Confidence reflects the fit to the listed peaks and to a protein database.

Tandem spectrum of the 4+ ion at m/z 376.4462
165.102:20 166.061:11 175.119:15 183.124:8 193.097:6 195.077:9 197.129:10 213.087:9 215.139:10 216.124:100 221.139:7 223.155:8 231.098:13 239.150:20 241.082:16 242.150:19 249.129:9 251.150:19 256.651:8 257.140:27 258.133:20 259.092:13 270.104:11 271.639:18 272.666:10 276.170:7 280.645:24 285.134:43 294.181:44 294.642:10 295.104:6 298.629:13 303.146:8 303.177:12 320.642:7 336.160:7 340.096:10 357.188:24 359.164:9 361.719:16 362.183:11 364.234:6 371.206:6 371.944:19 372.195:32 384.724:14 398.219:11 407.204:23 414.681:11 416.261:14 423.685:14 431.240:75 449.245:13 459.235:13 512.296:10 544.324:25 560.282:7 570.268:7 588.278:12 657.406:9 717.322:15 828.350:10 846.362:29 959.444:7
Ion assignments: 294.181 [y2 +FK], 431.240 [y3 +H], 216.124 [y3^2], 544.324 [y4 +I], 272.666 [y4^2], 657.406 [y5 +I], 384.724 [y6^2 +E(-h2o)], 449.245 [y7^2 +E], 846.362 [b7], 423.685 [b7^2], 959.444 [b8 +I], 276.170 [y2-H2O], 239.150 [b2-H2O], 459.235 [b4-H2O], 588.278 [b5-H2O], 294.642 [b5-H2O^2], 717.322 [b6-H2O], 359.164 [b6-H2O^2], 828.350 [b7-H2O], 414.681 [b7-H2O^2], 371.944 [p-H2O^4], 213.087 [int EE(-h2o)-CO], 223.155 [int IH-CO], 231.098 [int EE-CO], 241.082 [int EE(-h2o)], 251.150 [int IH], 257.140 [int HF-CO], 259.092 [int EE], 285.134 [int HF], 364.234 [int IIH], 398.219 [int IHF], 372.195 [p-H2O^4 13C]
Putative peptide: QKGYEEE(-h2o)IIHFK (confidence 0.35); or QKGYE(-h2o)EEIIHFK (confidence 0.35); or QKGYEE(-h2o)EIIHFK (confidence 0.15)
Measured neutral mass: 1501.756 Da

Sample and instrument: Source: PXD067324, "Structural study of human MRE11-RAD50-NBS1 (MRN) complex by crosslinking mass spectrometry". Source species: Homo sapiens. The sample: material: purified recombinant MRN complex with ATM and DNA; strain: Expi293F (expression host); treatment: BS3 crosslinking with 80 bp dsDNA, ATP and ATM; extract: in-gel trypsin digest. Protease: trypsin. Instrument = Orbitrap Exploris 480. Peaks come from MaxQuant's processed lists, in which most multiply charged fragments are given as 1+.